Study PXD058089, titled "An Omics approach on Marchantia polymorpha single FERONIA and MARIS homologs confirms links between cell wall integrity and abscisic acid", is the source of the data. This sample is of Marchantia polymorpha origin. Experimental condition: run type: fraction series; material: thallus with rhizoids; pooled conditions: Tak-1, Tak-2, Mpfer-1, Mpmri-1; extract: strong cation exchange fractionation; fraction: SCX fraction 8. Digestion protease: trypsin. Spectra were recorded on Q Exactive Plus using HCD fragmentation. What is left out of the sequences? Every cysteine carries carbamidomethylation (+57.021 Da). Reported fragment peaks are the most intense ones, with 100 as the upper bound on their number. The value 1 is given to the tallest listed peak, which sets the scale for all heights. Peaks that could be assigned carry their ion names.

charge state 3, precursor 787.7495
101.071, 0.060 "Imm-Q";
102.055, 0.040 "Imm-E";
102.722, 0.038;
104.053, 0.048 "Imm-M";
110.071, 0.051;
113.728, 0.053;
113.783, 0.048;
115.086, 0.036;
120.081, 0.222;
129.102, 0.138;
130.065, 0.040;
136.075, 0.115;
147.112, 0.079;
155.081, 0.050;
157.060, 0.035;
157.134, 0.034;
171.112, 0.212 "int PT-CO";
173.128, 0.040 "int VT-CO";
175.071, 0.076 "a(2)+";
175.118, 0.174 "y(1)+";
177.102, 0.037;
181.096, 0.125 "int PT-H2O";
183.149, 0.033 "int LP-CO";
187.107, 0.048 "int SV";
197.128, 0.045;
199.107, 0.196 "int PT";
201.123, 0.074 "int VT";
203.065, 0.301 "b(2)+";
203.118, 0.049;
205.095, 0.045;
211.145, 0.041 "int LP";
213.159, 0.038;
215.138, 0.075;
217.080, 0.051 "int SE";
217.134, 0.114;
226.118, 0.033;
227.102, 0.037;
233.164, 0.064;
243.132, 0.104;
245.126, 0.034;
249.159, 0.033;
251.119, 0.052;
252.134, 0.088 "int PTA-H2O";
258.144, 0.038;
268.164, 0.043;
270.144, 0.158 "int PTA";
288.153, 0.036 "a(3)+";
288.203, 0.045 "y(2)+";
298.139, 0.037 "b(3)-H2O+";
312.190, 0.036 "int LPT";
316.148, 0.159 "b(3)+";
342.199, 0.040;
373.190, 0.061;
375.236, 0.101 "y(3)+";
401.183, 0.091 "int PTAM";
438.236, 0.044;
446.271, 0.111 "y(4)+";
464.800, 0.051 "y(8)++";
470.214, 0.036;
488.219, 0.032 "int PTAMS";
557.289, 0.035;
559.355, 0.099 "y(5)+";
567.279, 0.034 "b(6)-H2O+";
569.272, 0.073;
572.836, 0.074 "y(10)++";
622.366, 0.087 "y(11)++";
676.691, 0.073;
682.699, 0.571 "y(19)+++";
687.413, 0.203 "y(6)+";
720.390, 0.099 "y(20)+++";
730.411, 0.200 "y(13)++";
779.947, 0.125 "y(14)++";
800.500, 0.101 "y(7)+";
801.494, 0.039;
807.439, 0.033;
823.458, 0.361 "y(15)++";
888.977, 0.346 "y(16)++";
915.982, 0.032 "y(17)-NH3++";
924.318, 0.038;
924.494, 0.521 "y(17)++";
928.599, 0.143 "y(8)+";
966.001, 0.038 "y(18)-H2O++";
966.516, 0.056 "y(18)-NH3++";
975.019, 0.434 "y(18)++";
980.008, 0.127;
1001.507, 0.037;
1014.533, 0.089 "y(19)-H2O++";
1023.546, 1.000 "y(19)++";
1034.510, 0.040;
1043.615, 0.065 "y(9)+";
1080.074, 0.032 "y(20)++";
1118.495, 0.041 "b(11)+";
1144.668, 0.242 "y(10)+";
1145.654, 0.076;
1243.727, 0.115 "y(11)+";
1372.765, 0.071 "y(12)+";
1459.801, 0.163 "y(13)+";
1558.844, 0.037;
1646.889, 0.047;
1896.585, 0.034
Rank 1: SDLPTAMSVSEVTDKLQLASLR - 99%
Mods: none | Precursor mass error: +0.4 ppm | Matched intensity: 75% | Bond coverage: 20 of 21 | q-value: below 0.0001 | Source protein: Toprim domain-containing protein (AXG93_903s1060, A0A176W0Z7) | Position in protein: 131-152 | Protein's organism: Marchantia polymorpha | Order taken from the database: S1-D2